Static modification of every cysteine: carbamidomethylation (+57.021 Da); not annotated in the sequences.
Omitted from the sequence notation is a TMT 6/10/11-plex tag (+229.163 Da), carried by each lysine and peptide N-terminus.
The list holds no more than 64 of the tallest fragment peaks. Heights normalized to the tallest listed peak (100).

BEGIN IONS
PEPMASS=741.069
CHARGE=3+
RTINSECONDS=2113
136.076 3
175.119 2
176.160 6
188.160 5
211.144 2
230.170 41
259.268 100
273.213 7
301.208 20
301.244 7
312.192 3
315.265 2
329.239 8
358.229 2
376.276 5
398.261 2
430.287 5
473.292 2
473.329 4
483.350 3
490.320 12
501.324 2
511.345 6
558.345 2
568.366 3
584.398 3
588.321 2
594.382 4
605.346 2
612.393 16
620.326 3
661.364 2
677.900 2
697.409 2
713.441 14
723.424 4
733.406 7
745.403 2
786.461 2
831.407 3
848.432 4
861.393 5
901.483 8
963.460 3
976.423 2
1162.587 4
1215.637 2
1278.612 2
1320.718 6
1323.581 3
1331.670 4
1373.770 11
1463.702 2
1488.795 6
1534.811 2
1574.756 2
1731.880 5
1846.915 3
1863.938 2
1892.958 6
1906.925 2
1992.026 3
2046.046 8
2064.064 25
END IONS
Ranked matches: {"VTAGEVDKDDQDNK": "very strong, 99%"}
Formula: C85[13C]12H160N21[15N]3O34; Intensity explained: 35%; Protein: Penicillin-binding protein 3 (pbpC, P42971); Residues: 81-94; Measured neutral mass: 2220.185 Da; Stretches of unproven order: none
Fragment assignments: 230.170: intact tag | 301.244: a1 | 329.239: b1 | 376.276: y1 | 430.287: b2 | 473.292: y2-NH3 | 473.329: a3 | 490.320: y2 | 501.324: b3 | 558.345: b4 | 588.321: y3-NH3 | 605.346: y3 | 733.406: y4 | 786.461: b6 | 831.407: y5-NH3 | 848.432: y5 | 901.483: b7 | 963.460: y6 | 1320.718: y7 | 1373.770: b9 | 1488.795: b10 | 1534.811: y9 | 1731.880: b12 | 1892.958: y13

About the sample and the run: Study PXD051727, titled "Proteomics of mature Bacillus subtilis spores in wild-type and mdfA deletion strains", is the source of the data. The analysed material came from Bacillus subtilis PY79. Experimental condition: strain: PY79; material: mature spores; extract: high pH reversed-phase peptide fraction; fraction: 2. Cleavage enzyme: trypsin. For these measurements the instrument was Orbitrap Fusion.